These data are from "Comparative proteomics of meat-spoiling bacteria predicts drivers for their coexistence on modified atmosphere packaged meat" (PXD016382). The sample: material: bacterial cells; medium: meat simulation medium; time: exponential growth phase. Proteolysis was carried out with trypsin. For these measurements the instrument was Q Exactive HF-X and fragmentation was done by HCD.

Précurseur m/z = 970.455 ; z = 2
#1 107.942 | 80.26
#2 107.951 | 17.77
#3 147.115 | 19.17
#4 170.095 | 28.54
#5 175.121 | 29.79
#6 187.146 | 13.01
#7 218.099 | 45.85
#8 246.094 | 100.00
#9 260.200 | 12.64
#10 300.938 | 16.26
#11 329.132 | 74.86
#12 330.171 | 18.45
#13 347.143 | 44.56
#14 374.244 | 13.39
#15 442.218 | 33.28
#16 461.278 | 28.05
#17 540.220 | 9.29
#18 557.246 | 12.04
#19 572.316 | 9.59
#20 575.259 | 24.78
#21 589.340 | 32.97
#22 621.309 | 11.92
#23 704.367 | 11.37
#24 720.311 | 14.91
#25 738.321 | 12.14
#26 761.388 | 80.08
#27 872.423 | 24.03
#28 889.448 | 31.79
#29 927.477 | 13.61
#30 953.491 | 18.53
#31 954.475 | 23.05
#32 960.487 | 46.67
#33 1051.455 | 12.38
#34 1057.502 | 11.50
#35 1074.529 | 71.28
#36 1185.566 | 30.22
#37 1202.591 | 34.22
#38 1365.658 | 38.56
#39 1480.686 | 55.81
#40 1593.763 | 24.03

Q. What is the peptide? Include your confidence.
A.
1) NMTLDYQNAQGDQSNLK [firm]

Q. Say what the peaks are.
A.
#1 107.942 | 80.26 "none"
#2 107.951 | 17.77 "none"
#3 147.115 | 19.17 "y1"
#4 170.095 | 28.54 "none"
#5 175.121 | 29.79 "none"
#6 187.146 | 13.01 "none"
#7 218.099 | 45.85 "a2"
#8 246.094 | 100.00 "b2"
#9 260.200 | 12.64 "y2"
#10 300.938 | 16.26 "none"
#11 329.132 | 74.86 "b3-H2O"
#12 330.171 | 18.45 "internal-TLD"
#13 347.143 | 44.56 "b3"
#14 374.244 | 13.39 "y3"
#15 442.218 | 33.28 "b4-H2O"
#16 461.278 | 28.05 "y4"
#17 540.220 | 9.29 "none"
#18 557.246 | 12.04 "b5-H2O"
#19 572.316 | 9.59 "y5-NH3"
#20 575.259 | 24.78 "b5"
#21 589.340 | 32.97 "y5"
#22 621.309 | 11.92 "none"
#23 704.367 | 11.37 "y6"
#24 720.311 | 14.91 "b6-H2O"
#25 738.321 | 12.14 "b6"
#26 761.388 | 80.08 "y7"
#27 872.423 | 24.03 "y8-NH3"
#28 889.448 | 31.79 "y8"
#29 927.477 | 13.61 "none"
#30 953.491 | 18.53 "none"
#31 954.475 | 23.05 "none"
#32 960.487 | 46.67 "y9"
#33 1051.455 | 12.38 "none"
#34 1057.502 | 11.50 "y10-NH3"
#35 1074.529 | 71.28 "y10"
#36 1185.566 | 30.22 "y11-NH3"
#37 1202.591 | 34.22 "y11"
#38 1365.658 | 38.56 "y12"
#39 1480.686 | 55.81 "y13"
#40 1593.763 | 24.03 "y14"

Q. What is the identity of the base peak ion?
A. The ion b2 accounts for m/z 246.094: the first 2 residues (NM), charge 1+.

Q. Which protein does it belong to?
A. ABC transporter substrate-binding protein (CKN69_12785, A0A7Z8CX31, Carnobacterium divergens), residues 73 to 89 (shared; other genes: 1).

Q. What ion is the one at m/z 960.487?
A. At m/z 960.487: y9, corresponding to the last 9 residues (AQGDQSNLK), charge 1+.

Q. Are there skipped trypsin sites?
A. No site was missed.